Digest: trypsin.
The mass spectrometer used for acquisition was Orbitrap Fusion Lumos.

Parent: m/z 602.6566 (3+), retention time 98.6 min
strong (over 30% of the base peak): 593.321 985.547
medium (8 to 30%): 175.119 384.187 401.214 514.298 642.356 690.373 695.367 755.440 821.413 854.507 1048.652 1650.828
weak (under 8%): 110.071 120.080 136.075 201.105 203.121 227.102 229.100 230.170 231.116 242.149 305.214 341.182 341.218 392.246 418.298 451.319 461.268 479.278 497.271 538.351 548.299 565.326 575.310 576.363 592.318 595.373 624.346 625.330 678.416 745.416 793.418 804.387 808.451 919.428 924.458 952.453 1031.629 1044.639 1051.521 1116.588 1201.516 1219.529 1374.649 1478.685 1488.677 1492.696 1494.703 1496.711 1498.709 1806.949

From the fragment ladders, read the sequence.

The precursor at m/z 602.6566, charge 3+, has a neutral mass of 1804.948 Da.

y ladder, starting at 19.018 for water plus a proton, read from the C-terminus:
y1 175.119: +156.101 = R
y3 401.214: +226.095 = tentatively E + P, order unknown
y4 514.298: +113.084 = L/I
y5 642.356: +128.058 = Q
y6 755.440: +113.084 = L/I
y7 854.507: +99.067 = V
y8 985.547: +131.040 = M
y9 1116.588: +131.041 = M
Going from the last y ion to the whole peptide (MH+): 689.37 = an unassigned stretch

b series, read from the N-terminus, beginning at a proton (1.007):
b1 392.246: +391.239 = S with the terminal +304.21
b2 479.278: +87.032 = S
b3 593.321: +114.043 = N
b4 690.373: +97.052 = P
b5 821.413: +131.040 = M
b6 952.453: +131.040 = M
b7 1051.521: +99.068 = V

So far the sequence reads (tmtpro)-SSNPMMVLQL<gap 226.095>R, with masses in place of the unread parts. Leu and Ile weigh the same, so both are written L.

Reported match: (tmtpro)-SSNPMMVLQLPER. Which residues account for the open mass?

PE weighs 226.095, for the gap of 226.095.
Peptide mass: 1804.950 Da (calculated).

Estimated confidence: almost certain
Interpreted peaks:
175.119	y1+
201.105	int(PM-CO)
203.121	int(MV-CO)
227.102	int(PE)
229.100	int(PM)
231.116	int(MV)
242.149	int(LQ)
305.214	cleaved tag
341.218	int(VLQ)
384.187	y3-NH3+
392.246	b1+
401.214	y3+
461.268	b2-H2O+
479.278	b2+
497.271	y4-NH3+
514.298	y4+
565.326	a3+
575.310	b3-H2O+
593.321	b3+
624.346	y5-H2O+
625.330	y5-NH3+
642.356	y5+
690.373	b4+
755.440	y6+
793.418	a5+
804.387	b5-NH3+
821.413	b5+
854.507	y7+
924.458	a6+
952.453	b6+
985.547	y8+
1051.521	b7+
1116.588	y9+